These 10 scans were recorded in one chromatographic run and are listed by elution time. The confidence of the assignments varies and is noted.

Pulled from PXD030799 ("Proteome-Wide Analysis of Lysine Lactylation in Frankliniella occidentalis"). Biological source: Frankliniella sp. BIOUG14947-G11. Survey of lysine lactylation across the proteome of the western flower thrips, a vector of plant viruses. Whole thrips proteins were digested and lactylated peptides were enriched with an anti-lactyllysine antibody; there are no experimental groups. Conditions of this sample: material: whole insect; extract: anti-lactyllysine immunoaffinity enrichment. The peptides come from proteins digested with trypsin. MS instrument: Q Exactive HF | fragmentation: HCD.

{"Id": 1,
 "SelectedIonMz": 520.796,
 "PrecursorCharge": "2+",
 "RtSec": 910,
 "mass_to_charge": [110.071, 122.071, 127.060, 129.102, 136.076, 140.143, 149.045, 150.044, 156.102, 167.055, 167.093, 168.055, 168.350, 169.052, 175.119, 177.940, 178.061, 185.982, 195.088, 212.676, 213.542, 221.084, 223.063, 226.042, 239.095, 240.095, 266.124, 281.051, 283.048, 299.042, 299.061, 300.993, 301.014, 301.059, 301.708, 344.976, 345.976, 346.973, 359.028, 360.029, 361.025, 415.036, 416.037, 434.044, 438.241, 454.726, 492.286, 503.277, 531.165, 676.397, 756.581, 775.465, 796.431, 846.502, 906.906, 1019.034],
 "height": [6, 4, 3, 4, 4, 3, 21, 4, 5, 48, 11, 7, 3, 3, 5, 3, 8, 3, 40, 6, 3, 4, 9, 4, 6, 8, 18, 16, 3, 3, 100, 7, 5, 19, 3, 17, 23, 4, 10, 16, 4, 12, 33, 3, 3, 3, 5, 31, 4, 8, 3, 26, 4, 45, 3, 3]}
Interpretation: GHAVTK[Lactyl]SLR (prob. 0.90)
Mods: lactylation on K6
Elemental formula: C44H77N15O14
Precursor neutral mass: 1039.577 Da
Annotated peaks: 846.502 y7, 195.088 b2, 775.465 y6, 266.124 b3, 167.093 a2, 676.397 y5, 110.071 imm(H), 175.119 y1, 492.286 y8++

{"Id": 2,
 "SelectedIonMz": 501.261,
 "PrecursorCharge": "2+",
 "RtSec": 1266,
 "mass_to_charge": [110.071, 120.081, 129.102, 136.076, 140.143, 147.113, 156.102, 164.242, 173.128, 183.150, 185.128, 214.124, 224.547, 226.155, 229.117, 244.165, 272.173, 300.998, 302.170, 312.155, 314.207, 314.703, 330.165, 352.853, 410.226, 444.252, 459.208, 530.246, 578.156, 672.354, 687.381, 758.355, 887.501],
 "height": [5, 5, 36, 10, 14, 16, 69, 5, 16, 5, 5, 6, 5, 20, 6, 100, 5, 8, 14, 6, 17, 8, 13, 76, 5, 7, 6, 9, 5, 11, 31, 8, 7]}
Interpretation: K[Lactyl]EEALDPK (prob. 0.90)
Mods: lactylation on K1
Elemental formula: C43H72N10O17
Precursor neutral mass: 1000.507 Da
Annotated peaks: 244.165 y2, 129.102 y1-H2O, 226.155 y2-H2O, 173.128 a1, 147.113 y1, 302.170 a2, 330.165 b2, 672.354 y6, 530.246 b4, 758.355 b6, 459.208 b3, 312.155 b2-H2O

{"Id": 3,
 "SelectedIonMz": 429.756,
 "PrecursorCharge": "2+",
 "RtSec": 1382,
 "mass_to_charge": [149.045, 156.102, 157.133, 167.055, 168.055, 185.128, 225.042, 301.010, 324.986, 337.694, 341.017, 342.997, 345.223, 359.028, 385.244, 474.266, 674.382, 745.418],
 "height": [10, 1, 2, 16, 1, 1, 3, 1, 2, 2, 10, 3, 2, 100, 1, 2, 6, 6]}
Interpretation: LAK[Lactyl]EGIR (prob. 0.40)
Precursor neutral mass: 857.497 Da
Annotated peaks: 674.382 y5, 745.418 y6, 474.266 y4, 157.133 a2, 345.223 y3, 337.694 y5++, 185.128 b2, 385.244 b3

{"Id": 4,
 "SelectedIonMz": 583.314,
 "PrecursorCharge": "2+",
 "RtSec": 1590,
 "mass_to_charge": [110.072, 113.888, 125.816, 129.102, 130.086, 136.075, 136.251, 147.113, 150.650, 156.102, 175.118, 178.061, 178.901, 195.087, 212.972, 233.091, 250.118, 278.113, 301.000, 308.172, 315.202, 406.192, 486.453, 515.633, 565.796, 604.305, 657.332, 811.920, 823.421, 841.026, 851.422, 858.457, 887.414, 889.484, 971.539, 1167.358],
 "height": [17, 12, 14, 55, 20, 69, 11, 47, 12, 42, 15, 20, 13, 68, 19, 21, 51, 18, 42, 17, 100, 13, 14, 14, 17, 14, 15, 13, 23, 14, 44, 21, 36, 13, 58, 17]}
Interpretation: GHLDK[Lactyl]LDPAK (prob. 0.40)
Precursor neutral mass: 1164.613 Da
Annotated peaks: 315.202 y3, 195.087 b2, 971.539 y8, 129.102 y1-H2O, 147.113 y1, 851.422 b7, 858.457 y7, 130.086 y1-NH3, 308.172 b3, 110.072 imm(H)

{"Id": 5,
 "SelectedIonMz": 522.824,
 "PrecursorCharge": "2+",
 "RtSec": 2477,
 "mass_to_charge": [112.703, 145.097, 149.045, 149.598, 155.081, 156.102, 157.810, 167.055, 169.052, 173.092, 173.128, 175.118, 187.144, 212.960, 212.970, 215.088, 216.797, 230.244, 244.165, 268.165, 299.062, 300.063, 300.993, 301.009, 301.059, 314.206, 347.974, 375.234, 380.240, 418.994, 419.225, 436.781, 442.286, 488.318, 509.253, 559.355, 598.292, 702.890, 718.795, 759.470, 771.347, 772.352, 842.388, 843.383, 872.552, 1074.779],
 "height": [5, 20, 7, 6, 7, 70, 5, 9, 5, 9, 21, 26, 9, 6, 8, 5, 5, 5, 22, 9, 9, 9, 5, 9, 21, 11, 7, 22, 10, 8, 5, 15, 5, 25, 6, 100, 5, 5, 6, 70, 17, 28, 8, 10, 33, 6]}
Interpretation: TAITAVK[Lactyl]LR (prob. 0.70)
Precursor neutral mass: 1043.633 Da
Annotated peaks: 759.470 y6, 872.552 y7, 175.118 y1, 488.318 y3, 145.097 a2, 436.781 y7++, 380.240 y6++, 173.092 b2, 268.165 b3-H2O, 155.081 b2-H2O

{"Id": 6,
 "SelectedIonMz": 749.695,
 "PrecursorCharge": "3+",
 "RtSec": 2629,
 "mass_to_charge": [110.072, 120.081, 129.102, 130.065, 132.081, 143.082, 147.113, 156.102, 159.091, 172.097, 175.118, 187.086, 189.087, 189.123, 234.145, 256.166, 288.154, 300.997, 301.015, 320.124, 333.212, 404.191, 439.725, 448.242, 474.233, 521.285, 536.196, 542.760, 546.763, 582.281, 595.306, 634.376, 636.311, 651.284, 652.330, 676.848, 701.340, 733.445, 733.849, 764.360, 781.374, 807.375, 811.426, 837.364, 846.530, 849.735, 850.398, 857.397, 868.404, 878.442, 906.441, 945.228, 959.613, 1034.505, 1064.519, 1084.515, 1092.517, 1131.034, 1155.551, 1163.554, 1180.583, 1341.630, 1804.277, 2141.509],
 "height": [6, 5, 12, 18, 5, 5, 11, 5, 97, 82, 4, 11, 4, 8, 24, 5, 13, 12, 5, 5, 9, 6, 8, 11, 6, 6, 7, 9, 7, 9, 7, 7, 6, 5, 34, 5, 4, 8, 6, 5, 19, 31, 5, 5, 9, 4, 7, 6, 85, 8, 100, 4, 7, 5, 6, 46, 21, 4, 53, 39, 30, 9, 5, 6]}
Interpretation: AAIAGHDGNVWAK[hydroxyisobutyryl]SEGFDVSK at M+2 (prob. 0.90)
Mods: hydroxyisobutyrylation on K13
Elemental formula: C99H149N27O33
Precursor neutral mass: 2246.063 Da (M+2 peak)
Annotated peaks: 906.441 b10, 159.091 imm(W), 868.404 y8, 1163.554 b12, 652.330 y6, 807.375 b9, 234.145 y2, 1092.517 b11, 781.374 y7, 129.102 y1-H2O, 448.242 y4, 147.113 y1, 333.212 y3, 582.281 b12++, 878.442 a10, 546.763 b11++, 595.306 y5, 850.398 y8-H2O, 521.285 b6, 404.191 b9++, 1064.519 y9-H2O, 636.311 b7, 110.072 imm(H), 320.124 internal GFD, 256.166 b3, 120.081 imm(F), 143.082 b2

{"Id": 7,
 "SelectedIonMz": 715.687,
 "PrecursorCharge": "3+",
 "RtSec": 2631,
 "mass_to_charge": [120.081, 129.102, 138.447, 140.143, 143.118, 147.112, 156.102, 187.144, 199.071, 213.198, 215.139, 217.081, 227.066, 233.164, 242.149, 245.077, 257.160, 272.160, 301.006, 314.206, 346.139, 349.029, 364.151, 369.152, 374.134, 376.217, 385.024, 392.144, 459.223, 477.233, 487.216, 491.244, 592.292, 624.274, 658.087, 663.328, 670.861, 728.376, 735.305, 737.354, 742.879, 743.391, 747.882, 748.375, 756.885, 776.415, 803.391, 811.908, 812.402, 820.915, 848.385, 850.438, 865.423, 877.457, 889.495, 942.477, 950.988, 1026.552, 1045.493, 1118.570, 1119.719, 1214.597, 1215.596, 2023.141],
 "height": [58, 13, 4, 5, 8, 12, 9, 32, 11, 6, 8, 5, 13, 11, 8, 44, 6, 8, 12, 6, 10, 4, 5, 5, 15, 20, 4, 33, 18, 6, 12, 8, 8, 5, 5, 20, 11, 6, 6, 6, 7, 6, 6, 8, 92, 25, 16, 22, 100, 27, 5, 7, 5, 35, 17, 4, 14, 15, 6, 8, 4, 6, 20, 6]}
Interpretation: EDFLQGDNK[Lactyl]HIIATDTQK (prob. 0.90)
Mods: lactylation on K9
Elemental formula: C92H145N25O34
Precursor neutral mass: 2144.039 Da
Annotated peaks: 812.402 y14-NH3++, 756.885 y13++, 120.081 imm(F), 245.077 b2, 877.457 y15++, 392.144 b3, 820.915 y14++, 776.415 y7, 811.908 y14-H2O++, 663.328 y6, 376.217 y3, 889.495 y8, 374.134 b3-H2O, 1026.552 y9, 950.988 y16++, 129.102 y1-H2O, 227.066 b2-H2O, 147.112 y1, 487.216 b4-H2O, 670.861 y11++, 748.375 y13-NH3++, 491.244 y4, 592.292 y5, 242.149 internal LQ, 747.882 y13-H2O++, 257.160 y2-H2O, 728.376 y12++, 364.151 a3, 217.081 a2, 942.477 y16-NH3++

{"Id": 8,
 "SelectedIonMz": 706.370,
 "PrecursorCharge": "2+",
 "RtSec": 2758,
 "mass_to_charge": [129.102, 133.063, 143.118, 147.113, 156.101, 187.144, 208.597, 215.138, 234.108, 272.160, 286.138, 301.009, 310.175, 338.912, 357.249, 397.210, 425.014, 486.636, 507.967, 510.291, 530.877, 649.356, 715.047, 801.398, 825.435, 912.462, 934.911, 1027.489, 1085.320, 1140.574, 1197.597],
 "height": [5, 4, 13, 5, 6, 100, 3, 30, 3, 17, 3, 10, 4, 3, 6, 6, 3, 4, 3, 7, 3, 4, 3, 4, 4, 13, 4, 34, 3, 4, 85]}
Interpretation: TIGIDSK[Lactyl]DLSYK (prob. 0.90)
Mods: lactylation on K7
Elemental formula: C62H102N14O23
Precursor neutral mass: 1410.725 Da
Annotated peaks: 187.144 a2, 1197.597 y10, 1027.489 y8, 215.138 b2, 272.160 b3, 912.462 y7, 510.291 y4, 397.210 y3, 129.102 y1-H2O, 147.113 y1, 1140.574 y9, 310.175 y2, 825.435 y6, 286.138 internal GID

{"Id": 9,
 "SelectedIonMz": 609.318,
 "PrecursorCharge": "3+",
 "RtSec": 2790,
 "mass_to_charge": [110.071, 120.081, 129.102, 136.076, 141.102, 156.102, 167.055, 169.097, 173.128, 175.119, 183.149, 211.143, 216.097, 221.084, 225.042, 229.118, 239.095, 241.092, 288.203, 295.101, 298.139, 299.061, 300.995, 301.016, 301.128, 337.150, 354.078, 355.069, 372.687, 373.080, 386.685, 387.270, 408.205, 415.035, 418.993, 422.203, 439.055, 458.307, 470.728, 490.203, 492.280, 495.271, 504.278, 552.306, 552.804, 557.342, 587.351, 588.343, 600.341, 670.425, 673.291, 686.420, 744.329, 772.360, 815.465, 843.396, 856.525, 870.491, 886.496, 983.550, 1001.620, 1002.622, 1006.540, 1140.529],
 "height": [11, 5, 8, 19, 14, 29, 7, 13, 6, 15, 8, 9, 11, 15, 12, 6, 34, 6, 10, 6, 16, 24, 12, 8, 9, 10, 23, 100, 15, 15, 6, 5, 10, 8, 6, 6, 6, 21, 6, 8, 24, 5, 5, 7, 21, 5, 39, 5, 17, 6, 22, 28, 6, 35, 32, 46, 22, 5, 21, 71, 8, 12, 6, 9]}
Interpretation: YHGDK[Lactyl]VAPAEVEAVLR (prob. 0.90)
Mods: lactylation on K5
Elemental formula: C81H128N22O26
Precursor neutral mass: 1824.932 Da
Annotated peaks: 983.550 y9, 843.396 b7, 587.351 y5, 772.360 b6, 815.465 y7, 686.420 y6, 492.280 y9++, 673.291 b5, 886.496 y8, 458.307 y4, 136.076 imm(Y), 298.139 internal PAE, 175.119 y1, 141.102 internal AP-CO, 169.097 internal AP, 110.071 imm(H), 288.203 y2, 337.150 b5++, 301.128 b2, 1140.529 b10, 422.203 b7++, 386.685 b6++, 229.118 internal EV, 470.728 b8++, 387.270 y3

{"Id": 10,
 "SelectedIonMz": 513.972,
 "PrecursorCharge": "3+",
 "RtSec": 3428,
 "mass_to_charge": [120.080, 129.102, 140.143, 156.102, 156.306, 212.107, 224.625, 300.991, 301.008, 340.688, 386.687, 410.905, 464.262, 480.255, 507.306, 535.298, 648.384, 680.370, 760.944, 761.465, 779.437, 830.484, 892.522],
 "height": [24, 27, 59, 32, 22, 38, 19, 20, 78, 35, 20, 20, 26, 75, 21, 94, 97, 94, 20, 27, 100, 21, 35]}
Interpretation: HLGGVAIIVK[Lactyl]SFAR (prob. 0.40)
Precursor neutral mass: 1538.894 Da
Annotated peaks: 779.437 y6, 648.384 b7, 680.370 y5, 535.298 b6, 480.255 y4, 340.688 y5++, 892.522 y7, 761.465 b8, 464.262 b5, 120.080 imm(F), 507.306 a6